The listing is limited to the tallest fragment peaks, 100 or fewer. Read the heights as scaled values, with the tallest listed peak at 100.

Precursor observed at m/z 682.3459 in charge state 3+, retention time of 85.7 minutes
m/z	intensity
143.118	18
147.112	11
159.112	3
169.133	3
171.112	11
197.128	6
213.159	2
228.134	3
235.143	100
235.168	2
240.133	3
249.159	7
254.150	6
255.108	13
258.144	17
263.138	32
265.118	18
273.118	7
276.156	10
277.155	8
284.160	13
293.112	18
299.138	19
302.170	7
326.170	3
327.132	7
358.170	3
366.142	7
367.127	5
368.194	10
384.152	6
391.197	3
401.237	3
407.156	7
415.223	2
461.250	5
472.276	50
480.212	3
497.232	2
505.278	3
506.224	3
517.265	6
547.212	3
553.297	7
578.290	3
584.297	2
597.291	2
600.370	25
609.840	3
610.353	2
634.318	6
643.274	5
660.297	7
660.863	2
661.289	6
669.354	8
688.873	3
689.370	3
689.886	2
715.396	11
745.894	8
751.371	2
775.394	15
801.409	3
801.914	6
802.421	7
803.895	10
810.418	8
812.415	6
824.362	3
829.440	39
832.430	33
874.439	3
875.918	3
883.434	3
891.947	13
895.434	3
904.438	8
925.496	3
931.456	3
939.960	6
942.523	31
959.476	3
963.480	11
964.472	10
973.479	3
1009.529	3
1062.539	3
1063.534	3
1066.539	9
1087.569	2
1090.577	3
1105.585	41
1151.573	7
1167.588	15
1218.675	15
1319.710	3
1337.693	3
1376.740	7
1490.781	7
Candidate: VYYENGTLYINDKPVEK
Est. probability: 0.99
Modifications: none
Precursor error: +0.3 ppm
Intensity explained: 65%
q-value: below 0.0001
Protein match: Signal peptidase I (B9G79_14255, A0A1Z3NB23)
Residues: 114-130
Precursor neutral mass: 2044.016 Da
Peaks accounted for:
m/z 147.11: y1
m/z 169.13: PV-CO internal
m/z 197.13: PV internal
m/z 228.13: IN internal
m/z 235.14: a2
m/z 249.16: LY-CO internal
m/z 255.11: NGT-H2O internal
m/z 258.14: y2-H2O
m/z 263.14: b2
m/z 265.12: YE-CO internal
m/z 273.12: NGT internal
m/z 276.16: y2
m/z 277.16: LY internal
m/z 293.11: YE internal
m/z 299.14: YY-CO internal
m/z 326.17: PVE internal
m/z 327.13: YY internal
m/z 358.17: NDK internal
m/z 391.20: YIN internal
m/z 407.16: YEN internal
m/z 415.22: y7(2+)
m/z 472.28: y4
m/z 506.22: YIND internal
m/z 553.30: y9(2+)
m/z 600.37: y5
m/z 609.84: y10(2+)
m/z 688.87: y12(2+)
m/z 689.37: y12(2+) M+1
m/z 715.40: y6
m/z 745.89: y13(2+)
m/z 801.41: y14-H2O(2+)
m/z 810.42: y14(2+)
m/z 812.42: y7-NH3
m/z 829.44: y7
m/z 883.43: y15-NH3(2+)
m/z 891.95: y15(2+)
m/z 925.50: y8-NH3
m/z 942.52: y8
m/z 964.47: y16-H2O(2+)
m/z 973.48: y16(2+)
m/z 1087.57: y9-H2O
m/z 1105.59: y9
m/z 1218.68: y10
m/z 1319.71: y11
m/z 1376.74: y12
m/z 1490.78: y13

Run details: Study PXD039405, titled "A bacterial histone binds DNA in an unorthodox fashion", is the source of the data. The sample: organism: Bdellovibrio bacteriovorus; material: cells; extract: whole cell extract; method: Q Exactive, HCD, 120 min gradient. The protein sample was treated with trypsin for digestion. Fragmentation = HCD.